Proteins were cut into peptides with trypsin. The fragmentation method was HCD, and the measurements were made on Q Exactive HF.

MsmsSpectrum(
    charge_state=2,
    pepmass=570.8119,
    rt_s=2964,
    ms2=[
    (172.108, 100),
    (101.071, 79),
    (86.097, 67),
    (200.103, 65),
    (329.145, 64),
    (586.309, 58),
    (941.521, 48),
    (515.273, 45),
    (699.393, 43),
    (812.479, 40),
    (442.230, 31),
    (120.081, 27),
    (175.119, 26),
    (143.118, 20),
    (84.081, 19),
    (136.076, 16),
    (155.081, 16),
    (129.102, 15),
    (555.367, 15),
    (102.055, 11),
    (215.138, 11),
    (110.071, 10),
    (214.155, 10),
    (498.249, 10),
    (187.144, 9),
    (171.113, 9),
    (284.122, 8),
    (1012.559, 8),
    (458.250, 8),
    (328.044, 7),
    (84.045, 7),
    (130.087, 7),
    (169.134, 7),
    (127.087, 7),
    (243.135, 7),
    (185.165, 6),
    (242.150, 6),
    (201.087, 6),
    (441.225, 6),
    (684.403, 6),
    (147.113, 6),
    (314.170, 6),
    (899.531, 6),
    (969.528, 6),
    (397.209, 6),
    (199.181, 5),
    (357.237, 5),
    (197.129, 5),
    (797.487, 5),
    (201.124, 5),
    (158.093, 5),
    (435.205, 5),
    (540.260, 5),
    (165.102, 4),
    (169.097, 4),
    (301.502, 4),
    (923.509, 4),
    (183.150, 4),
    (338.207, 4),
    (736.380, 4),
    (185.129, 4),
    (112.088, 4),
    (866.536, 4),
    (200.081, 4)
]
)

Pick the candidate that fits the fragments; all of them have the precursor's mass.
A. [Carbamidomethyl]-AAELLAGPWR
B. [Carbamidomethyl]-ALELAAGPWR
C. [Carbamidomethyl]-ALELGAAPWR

Choose A, [Carbamidomethyl]-AAELLAGPWR. b and y ions matched: 11 for A, 6 for B and 4 for C.

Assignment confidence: 0.85
Ion assignments: 175.119 y1+ | 458.250 y3+ | 515.273 y4+ | 586.309 y5+ | 699.393 y6+ | 812.479 y7+ | 941.521 y8+ | 1012.559 y9+ | 200.103 b2+ | 329.145 b3+ | 442.230 b4+ | 158.093 y1-NH3+ | 441.225 y3-NH3+ | 498.249 y4-NH3+ | 923.509 y8-H2O+ | 101.071 a1+ | 172.108 a2+ | 127.087 internal-GP-CO | 155.081 internal-GP | 185.129 internal-LA | 201.087 internal-AE | 215.138 internal-EL-CO | 242.150 internal-LAG | 243.135 internal-EL | 314.170 internal-AEL | 84.045 imm(E-H2O) | 86.097 imm(L/I) | 102.055 imm(E) | 112.088 imm(R-NH3)